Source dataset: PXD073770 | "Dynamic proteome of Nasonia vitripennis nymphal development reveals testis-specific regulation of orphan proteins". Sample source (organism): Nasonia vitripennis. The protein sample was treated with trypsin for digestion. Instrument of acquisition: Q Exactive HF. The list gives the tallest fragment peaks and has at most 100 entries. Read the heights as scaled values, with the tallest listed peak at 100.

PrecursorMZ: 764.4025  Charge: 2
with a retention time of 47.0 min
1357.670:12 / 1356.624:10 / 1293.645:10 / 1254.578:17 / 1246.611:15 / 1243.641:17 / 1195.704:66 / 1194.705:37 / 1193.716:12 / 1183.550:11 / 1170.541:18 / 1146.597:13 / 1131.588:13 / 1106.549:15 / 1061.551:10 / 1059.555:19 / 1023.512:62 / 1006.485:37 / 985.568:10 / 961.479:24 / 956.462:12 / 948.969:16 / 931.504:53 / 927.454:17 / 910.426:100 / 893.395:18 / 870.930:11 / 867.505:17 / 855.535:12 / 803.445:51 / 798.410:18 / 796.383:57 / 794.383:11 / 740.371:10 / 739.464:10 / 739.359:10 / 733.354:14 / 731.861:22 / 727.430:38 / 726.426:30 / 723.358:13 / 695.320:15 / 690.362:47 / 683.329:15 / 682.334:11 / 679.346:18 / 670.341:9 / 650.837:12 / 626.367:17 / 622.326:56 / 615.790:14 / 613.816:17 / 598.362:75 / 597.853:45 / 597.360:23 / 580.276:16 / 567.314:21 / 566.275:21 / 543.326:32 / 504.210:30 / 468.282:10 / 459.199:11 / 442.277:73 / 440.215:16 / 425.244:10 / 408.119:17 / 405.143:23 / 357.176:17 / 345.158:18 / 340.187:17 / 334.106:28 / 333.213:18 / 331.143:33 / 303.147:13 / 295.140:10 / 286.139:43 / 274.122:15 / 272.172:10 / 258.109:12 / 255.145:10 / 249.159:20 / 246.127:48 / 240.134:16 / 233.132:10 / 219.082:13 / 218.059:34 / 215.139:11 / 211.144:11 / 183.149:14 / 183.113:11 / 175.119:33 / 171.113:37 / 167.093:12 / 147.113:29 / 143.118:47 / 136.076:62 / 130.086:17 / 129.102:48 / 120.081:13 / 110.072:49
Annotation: 143.12 -> a2, 171.11 -> b2, 175.12 -> y1, 442.28 -> y4, 543.33 -> y5, 580.28 -> b7-NH3, 613.82 -> y11-NH3++, 622.33 -> y11++, 650.84 -> y12++, 670.34 -> y13-H2O++, 679.35 -> y13++, 690.36 -> y6, 803.45 -> y7, 867.51 -> y8-CH4SO, 931.50 -> y8, 1059.56 -> y9, 1146.60 -> y10, 1243.64 -> y11
Call: GIGGPSQQIM[Oxidation]TPGIR
ID confidence: very high, 99%
Alternative assignments: -
Modified residues: oxidation on M10; Elemental formula: C64H110N20O21S; Monoisotopic mass: 1526.7875 Da; Cleavages seen: 11 of 14; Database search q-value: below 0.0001; From protein: Small nuclear ribonucleoprotein-associated protein (A0A7M7Q9J3); Residues whose order the peaks leave open: G1-I2, P12-I14
Likely co-fragmented peptide: VADAM[Oxidation]INGGDSFSVK (2+, m/z 763.86): 147.11 -> y1, 286.14 -> b3, 333.21 -> y3, 357.18 -> b4, 504.21 -> b5, 567.31 -> y5, 739.36 -> y7, 796.38 -> y8, 910.43 -> y9, 1023.51 -> y10, 1170.54 -> y11